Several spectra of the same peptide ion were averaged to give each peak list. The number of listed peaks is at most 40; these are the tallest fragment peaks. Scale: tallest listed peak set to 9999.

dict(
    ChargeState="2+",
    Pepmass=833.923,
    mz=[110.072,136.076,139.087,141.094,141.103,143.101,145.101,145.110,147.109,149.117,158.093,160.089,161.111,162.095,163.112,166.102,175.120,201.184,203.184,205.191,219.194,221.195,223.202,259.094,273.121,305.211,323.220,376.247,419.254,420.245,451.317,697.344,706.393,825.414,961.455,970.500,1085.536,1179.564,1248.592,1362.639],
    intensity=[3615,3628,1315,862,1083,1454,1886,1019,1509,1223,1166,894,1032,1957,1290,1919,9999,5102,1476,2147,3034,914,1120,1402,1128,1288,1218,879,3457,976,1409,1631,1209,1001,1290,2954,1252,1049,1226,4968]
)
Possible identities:
1. [+304.2054]-NYDTYFAVVDR: confident, 99%
Formula: C69[13C]7H111N18[15N]O23
Cleavages seen: 6 of 10
Annotated peaks:
175.120 y1
136.076 immonium Y
419.254 b1
970.500 y8
697.344 b3
961.455 b5
305.211 tag ion
1085.536 y9
1248.592 y10
706.393 y6
158.093 y1-NH3
273.121 y2-NH3
1179.564 b7
825.414 precursor-NH3^2

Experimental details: Taxon: Escherichia coli. The technique used to fragment the peptides was HCD.